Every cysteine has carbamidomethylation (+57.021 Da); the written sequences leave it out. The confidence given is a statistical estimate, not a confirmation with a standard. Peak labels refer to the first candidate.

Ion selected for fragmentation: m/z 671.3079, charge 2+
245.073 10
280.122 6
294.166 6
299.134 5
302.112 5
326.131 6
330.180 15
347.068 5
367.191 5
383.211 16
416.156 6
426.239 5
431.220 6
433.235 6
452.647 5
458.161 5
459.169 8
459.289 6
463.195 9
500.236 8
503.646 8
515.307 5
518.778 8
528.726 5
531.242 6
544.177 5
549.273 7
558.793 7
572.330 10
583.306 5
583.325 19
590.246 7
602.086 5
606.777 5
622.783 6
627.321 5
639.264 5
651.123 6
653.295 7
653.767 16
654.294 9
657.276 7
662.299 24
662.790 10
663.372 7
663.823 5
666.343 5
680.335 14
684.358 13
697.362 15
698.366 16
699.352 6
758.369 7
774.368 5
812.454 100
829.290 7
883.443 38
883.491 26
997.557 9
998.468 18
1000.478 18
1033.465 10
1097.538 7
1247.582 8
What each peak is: 245.073 is b2; 294.166 is y2-18; 326.131 is b3-18; 383.211 is y3; 459.169 is b4; 549.273 is y9^2; 583.325 is y5; 662.299 is parent-18^2; 662.790 is parent-17^2; 680.335 is y6-17; 697.362 is y6; 829.290 is b7-17; 883.443 is y7; 998.468 is y8; 1097.538 is y9
Peptide: EDVDWNSIAHR
P(correct): 99%
Formula: C57H84N18O20; Theoretical neutral mass: 1340.6109 Da; Precursor error: -7.2 ppm; Matched intensity: 31%; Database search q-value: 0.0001; Neutral mass: 1340.601 Da; Termini: one end was not made by the enzyme; Order not shown by the fragments: E1-D2, S7-I8, A9-R11

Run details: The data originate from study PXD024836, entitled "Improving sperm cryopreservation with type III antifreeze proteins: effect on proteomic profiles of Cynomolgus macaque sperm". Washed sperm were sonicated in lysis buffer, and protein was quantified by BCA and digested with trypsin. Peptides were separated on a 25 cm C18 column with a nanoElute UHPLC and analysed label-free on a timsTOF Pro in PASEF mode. Experimental condition: organism: Macaca fascicularis; material: sperm. Proteins were subjected to digestion with trypsin. The peptides were measured on timsTOF Pro.